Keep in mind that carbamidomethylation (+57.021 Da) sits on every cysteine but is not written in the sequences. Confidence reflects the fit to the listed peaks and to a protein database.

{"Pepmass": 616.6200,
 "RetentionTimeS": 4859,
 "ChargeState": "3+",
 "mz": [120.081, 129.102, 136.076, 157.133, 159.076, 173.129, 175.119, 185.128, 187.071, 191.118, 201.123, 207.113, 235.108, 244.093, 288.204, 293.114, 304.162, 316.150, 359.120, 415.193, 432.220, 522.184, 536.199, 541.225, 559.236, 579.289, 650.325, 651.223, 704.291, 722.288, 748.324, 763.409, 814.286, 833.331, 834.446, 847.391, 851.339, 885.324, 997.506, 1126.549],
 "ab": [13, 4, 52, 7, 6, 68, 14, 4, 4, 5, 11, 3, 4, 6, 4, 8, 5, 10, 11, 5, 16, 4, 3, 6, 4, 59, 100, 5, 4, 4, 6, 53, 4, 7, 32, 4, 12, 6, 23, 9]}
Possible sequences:
* SIDAGDYEYAIAFQER [almost certain]
Modifications: none; Elemental formula: C82H118N20O29; Calculated mass: 1846.8374 Da; Precursor error: +0.4 ppm; Intensity explained: 92%; Backbone bonds with an ion: 12 of 15; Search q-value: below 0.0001; Protein match: Geranylgeranyl diphosphate reductase, chloroplastic (KIW84_041657, A0A9D4XD85); Residues: 216-231; Organism: Pisum sativum
Peaks accounted for: 650.33: y5 | 173.13: a2 | 579.29: y4 | 763.41: y6 | 136.08: imm. Y | 834.45: y7 | 997.51: y8 | 432.22: y3 | 175.12: y1 | 120.08: imm. F | 851.34: b8 | 359.12: int DAGD | 201.12: b2 | 316.15: b3 | 1126.55: y9 | 293.11: int YE | 833.33: b8-H2O | 157.13: int AI-CO | 159.08: int DA-CO | 541.23: b6-H2O | 244.09: int DAG | 415.19: y3-NH3 | 304.16: y2 | 704.29: b7-H2O | 559.24: b6 | 235.11: int YA | 185.13: int AI | 187.07: int DA | 207.11: int YA-CO

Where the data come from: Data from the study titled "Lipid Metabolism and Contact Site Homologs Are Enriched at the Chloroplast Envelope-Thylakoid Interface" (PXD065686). Origin (species): Lathyrus oleraceus. Conditions of this sample: material: chloroplast membrane fraction; extract: sucrose gradient membrane fraction, in-gel tryptic digest. Proteolysis was carried out with trypsin. These spectra were measured on Orbitrap Eclipse.